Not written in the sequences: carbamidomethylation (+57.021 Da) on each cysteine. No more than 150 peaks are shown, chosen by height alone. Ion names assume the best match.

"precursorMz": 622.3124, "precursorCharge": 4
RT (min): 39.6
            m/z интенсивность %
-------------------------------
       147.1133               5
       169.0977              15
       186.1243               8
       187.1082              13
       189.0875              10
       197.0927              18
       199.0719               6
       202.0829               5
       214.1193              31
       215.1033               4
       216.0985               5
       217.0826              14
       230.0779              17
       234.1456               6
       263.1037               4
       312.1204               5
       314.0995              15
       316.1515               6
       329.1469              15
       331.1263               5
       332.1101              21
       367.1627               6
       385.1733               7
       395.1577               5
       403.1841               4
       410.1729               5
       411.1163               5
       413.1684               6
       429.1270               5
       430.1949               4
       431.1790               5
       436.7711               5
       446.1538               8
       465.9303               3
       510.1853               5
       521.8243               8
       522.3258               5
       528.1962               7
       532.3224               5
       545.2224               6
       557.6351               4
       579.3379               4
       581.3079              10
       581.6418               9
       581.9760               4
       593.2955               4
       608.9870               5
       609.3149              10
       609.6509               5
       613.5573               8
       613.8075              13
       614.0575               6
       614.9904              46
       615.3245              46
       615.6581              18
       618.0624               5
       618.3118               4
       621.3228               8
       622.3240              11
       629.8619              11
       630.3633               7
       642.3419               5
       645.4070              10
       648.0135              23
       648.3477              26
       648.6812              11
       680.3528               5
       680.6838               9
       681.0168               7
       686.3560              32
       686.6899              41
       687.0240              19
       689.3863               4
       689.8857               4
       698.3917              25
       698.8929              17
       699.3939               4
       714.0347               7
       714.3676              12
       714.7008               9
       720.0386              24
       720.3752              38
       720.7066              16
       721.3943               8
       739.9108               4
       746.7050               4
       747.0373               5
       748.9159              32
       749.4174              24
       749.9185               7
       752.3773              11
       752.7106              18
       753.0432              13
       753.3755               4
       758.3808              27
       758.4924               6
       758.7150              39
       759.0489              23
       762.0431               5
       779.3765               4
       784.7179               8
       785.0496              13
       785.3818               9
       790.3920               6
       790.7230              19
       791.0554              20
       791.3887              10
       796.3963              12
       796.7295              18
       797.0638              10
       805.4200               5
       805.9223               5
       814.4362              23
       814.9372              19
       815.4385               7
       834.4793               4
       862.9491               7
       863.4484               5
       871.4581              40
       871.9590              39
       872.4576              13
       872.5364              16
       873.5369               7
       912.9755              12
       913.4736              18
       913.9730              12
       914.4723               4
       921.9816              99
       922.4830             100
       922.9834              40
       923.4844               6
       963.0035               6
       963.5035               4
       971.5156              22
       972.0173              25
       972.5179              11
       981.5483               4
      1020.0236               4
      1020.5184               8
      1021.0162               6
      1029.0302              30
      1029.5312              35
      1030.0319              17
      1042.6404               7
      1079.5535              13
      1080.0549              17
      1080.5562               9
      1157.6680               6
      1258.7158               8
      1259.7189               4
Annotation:
147.1133 → y1 +K
234.1456 → y2 +S
532.3224 → y5 +RAA
645.4070 → y6 +L
758.4924 → y7 +L
872.5364 → y8 +N
436.7711 → y8++
1042.6404 → y10 +AV
521.8243 → y10++
1157.6680 → y11 +D
579.3379 → y11++
1258.7158 → y12 +T
629.8619 → y12++
698.3917 → y13++ +H
465.9303 → y13+++
748.9159 → y14++ +T
814.4362 → y15++ +M
871.4581 → y16++ +N
581.3079 → y16+++
921.9816 → y17++ +T
614.9904 → y17+++
971.5156 → y18++ +V
648.0135 → y18+++
1029.0302 → y19++ +D
686.3560 → y19+++
1079.5535 → y20++ +T
720.0386 → y20+++
758.3808 → y21+++ +D
796.3963 → y22+++ +N
214.1193 → b2 +VN
329.1469 → b3 +D
430.1949 → b4 +T
545.2224 → b5 +D
689.3863 → y13-H2O++
739.9108 → y14-H2O++
862.9491 → y16-NH3++
912.9755 → y17-H2O++
913.4736 → y17-NH3++
963.0035 → y18-NH3++
1020.0236 → y19-H2O++
1020.5184 → y19-NH3++
197.0927 → b2-NH3
312.1204 → b3-NH3
413.1684 → b4-NH3
528.1962 → b5-NH3
186.1243 → a2
618.0624 → precursor-NH3++++
187.1082 → int DV-CO
189.0875 → int DT-CO
199.0719 → int DT-H2O
202.0829 → int ND-CO
215.1033 → int DV
216.0985 → int TN
217.0826 → int DT
230.0779 → int ND
314.0995 → int DTD-H2O
316.1515 → int TDV
331.1263 → int NDT
332.1101 → int DTD
431.1790 → int DTDV
446.1538 → int NDTD
522.3258 → y10++ isotope
581.6418 → y16+++ isotope
581.9760 → y16+++ 2nd isotope
615.3245 → y17+++ isotope
615.6581 → y17+++ 2nd isotope
618.3118 → precursor-NH3++++ isotope
630.3633 → y12++ isotope
648.3477 → y18+++ isotope
648.6812 → y18+++ 2nd isotope
686.6899 → y19+++ isotope
687.0240 → y19+++ 2nd isotope
689.8857 → y13-H2O++ isotope
698.8929 → y13++ isotope
699.3939 → y13++ 2nd isotope
720.3752 → y20+++ isotope
720.7066 → y20+++ 2nd isotope
749.4174 → y14++ isotope
749.9185 → y14++ 2nd isotope
758.7150 → y21+++ isotope
759.0489 → y21+++ 2nd isotope
796.7295 → y22+++ isotope
797.0638 → y22+++ 2nd isotope
814.9372 → y15++ isotope
815.4385 → y15++ 2nd isotope
863.4484 → y16-NH3++ isotope
871.9590 → y16++ isotope
872.4576 → y16++ 2nd isotope
873.5369 → y8 isotope
913.9730 → y17-NH3++ isotope
914.4723 → y17-NH3++ 2nd isotope
922.4830 → y17++ isotope
922.9834 → y17++ 2nd isotope
923.4844 → y17++ 3rd isotope
963.5035 → y18-NH3++ isotope
972.0173 → y18++ isotope
972.5179 → y18++ 2nd isotope
1021.0162 → y19-NH3++ isotope
1029.5312 → y19++ isotope
1030.0319 → y19++ 2nd isotope
1080.0549 → y20++ isotope
1080.5562 → y20++ 2nd isotope
1259.7189 → y12 isotope
Sequence: VNDTDVTNMTHTDAVNLLRAASK, probability 99%
Chemical formula: C102H172N32O38S
Error: -1.0 ppm
Protein: Tyrosine-protein phosphatase non-receptor type 13 (PTPN13, Q12923)
Protein positions: 1837-1859
Organism: Homo sapiens
Neutral mass: 2485.220 Da
Order not fixed by the main ion series: A14-V15, R19-A21

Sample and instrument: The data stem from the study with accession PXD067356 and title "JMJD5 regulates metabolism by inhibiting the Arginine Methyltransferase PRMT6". Organisms in this study: Homo sapiens and Mus musculus. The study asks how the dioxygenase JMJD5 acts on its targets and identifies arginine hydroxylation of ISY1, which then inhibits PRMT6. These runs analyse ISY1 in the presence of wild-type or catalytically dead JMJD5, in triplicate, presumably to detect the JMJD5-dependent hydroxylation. Sample conditions: genotype: JMJD5 catalytically dead mutant. Digestion of the proteins employed trypsin. Run on Orbitrap Fusion Lumos, fragmented with HCD.